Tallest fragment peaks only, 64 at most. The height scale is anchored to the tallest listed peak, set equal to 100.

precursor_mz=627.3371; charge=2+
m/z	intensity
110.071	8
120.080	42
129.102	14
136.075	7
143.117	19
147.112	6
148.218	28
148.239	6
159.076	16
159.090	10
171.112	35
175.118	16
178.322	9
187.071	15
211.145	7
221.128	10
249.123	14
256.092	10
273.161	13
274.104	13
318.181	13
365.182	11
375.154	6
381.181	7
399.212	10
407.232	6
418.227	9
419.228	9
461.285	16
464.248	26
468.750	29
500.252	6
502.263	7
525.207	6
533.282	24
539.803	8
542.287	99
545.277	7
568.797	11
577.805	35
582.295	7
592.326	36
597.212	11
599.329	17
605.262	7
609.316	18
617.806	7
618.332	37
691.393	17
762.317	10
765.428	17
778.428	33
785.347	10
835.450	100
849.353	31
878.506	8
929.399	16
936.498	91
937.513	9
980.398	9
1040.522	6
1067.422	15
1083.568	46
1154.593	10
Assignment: VAFTGSVMTGRK [confident]
PTMs: none | Calculated mass: 1252.6598 Da | Precursor error: -0.1 ppm | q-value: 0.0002 | Stretches of unproven order: T9-R11
Fragment ions:
  120.080 imm. F
  129.102 y1-H2O+
  143.117 a2+
  147.112 y1+
  159.076 int TG
  171.112 b2+
  221.128 int FT-CO
  249.123 int FT
  318.181 b3+
  418.227 y8++
  419.228 b4+
  461.285 y4+
  468.750 y9++
  533.282 y10-H2O++
  542.287 y10++
  545.277 b6-H2O+
  568.797 y11-H2O++
  577.805 y11++
  592.326 y5+
  618.332 prec-H2O++
  691.393 y6+
  778.428 y7+
  835.450 y8+
  936.498 y9+
  1083.568 y10+
  1154.593 y11+

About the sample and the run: Species in the dataset: Yarrowia lipolytica and Rhodotorula toruloides. Sample details: strain: IFO0880; material: cells; method: label-free data-dependent acquisition, Orbitrap Fusion Lumos. Proteins were proteolysed with trypsin. Fragmented by HCD.